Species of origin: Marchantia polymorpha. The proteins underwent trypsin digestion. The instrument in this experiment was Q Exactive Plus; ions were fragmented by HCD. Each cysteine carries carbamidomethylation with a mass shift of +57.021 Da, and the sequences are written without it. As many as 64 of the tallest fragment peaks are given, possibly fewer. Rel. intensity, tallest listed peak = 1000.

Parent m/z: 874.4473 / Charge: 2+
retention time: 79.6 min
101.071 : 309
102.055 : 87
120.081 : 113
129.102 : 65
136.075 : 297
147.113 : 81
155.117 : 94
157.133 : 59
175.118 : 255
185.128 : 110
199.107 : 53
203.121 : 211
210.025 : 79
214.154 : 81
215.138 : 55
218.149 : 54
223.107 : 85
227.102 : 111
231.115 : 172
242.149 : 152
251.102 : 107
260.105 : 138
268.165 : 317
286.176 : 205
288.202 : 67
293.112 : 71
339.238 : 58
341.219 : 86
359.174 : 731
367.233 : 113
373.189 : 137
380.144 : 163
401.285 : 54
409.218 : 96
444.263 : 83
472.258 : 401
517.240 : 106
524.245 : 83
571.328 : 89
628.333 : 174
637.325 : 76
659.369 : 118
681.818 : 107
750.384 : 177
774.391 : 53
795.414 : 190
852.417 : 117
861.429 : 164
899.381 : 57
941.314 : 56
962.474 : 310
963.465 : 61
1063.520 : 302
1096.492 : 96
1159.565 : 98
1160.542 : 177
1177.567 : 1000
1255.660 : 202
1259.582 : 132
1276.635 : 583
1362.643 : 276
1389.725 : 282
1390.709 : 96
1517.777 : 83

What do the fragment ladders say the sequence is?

With m/z 874.4473 and charge 2+, the precursor has a neutral mass of 1746.880 Da.

y series, C-terminal residue first, counted from water plus a proton (19.018):
y1 175.118: +156.100 = R
y2 288.202: +113.084 = L/I
y3 401.285: +113.083 = L/I
y5 659.369: +258.084 = maybe E + E
y6 774.391: +115.022 = D
y7 861.429: +87.038 = S
y8 962.474: +101.045 = T
y9 1063.520: +101.046 = T
y10 1177.567: +114.047 = N
y11 1276.635: +99.068 = V
y12 1389.725: +113.090 = L/I
y13 1517.777: +128.052 = Q
What remains between the final y ion and the whole peptide (MH+)? 230.11 = possibly M + V (order not shown)

Start at 1.007 (a proton) and follow the b series from the N-terminus:
b2 231.115: +230.108 = possibly E + T, or M + V (order not shown)
b3 359.174: +128.059 = Q
b4 472.258: +113.084 = L/I
b5 571.328: +99.070 = V

Combined: {230.108}QLVNTTSD{258.084}LLR. These steps give only the mass of each gap. Each L may be isoleucine.

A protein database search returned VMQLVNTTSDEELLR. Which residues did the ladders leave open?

230.108 Da is VM, whose residues add up to 230.109.
258.084 Da is EE, whose residues add up to 258.085.
Total: 1746.882 Da calculated, 1746.880 Da from the precursor.

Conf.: near certain
Assignments:
175.118: y1
288.202: y2
401.285: y3
659.369: y5
774.391: y6
861.429: y7
962.474: y8
1063.520: y9
1177.567: y10
1276.635: y11
1389.725: y12
1517.777: y13
231.115: b2
359.174: b3
472.258: b4
571.328: b5
1159.565: y10-H2O
1160.542: y10-NH3
750.384: y13-H2O++
203.121: a2
444.263: a4
214.154: int. QL-CO
242.149: int. QL
260.105: int. MQ
341.219: int. QLV
373.189: int. MQL
101.071: immonium Q
102.055: immonium E